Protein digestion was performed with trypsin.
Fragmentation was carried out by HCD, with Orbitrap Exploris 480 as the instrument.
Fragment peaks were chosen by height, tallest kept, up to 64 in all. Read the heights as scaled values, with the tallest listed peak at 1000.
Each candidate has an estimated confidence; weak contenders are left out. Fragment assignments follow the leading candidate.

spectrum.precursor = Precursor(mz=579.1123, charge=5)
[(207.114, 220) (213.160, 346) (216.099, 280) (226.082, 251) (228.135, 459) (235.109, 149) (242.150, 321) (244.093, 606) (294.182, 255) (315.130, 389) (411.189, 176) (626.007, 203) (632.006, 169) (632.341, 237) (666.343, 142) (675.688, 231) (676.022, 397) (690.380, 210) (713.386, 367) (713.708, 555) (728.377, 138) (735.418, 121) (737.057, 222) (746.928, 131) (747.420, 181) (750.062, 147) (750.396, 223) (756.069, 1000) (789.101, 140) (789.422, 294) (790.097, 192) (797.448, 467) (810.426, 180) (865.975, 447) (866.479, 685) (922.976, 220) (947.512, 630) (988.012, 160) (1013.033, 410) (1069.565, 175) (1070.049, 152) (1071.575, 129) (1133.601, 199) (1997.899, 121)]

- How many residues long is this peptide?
  Number of residues: 25.

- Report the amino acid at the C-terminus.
  K (lysine).

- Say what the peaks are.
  [(213.160, "b2"), (216.099, "int NE-28"), (226.082, "int NE-18"), (228.135, "int LN"), (242.150, "int GAL"), (244.093, "int NE"), (294.182, "y2"), (315.130, "int NEA"), (632.006, "y15^3"), (632.341, "y15^3 isotope"), (666.343, "b7-17"), (675.688, "y16^3"), (676.022, "y16^3 isotope"), (690.380, "y11^2"), (713.386, "y17^3"), (737.057, "y18^3"), (746.928, "y12^2"), (756.069, "y19^3"), (789.101, "y20^3"), (797.448, "y13^2"), (865.975, "y14^2"), (866.479, "y14^2 isotope"), (947.512, "y15^2"), (1013.033, "y16^2"), (1069.565, "y17^2"), (1133.601, "y19^2")]

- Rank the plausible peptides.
  VLNEAVGALMYHTITLTREDLEKFK
Confidence: 99%

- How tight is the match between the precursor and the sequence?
  Error -0.4 ppm vs. calculated m/z 579.1125.

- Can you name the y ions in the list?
  y2, y11, y12, y13, y14, y15, y16, y17, y18, y19 and y20.

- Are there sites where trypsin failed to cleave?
  2 found, after R18 and K23.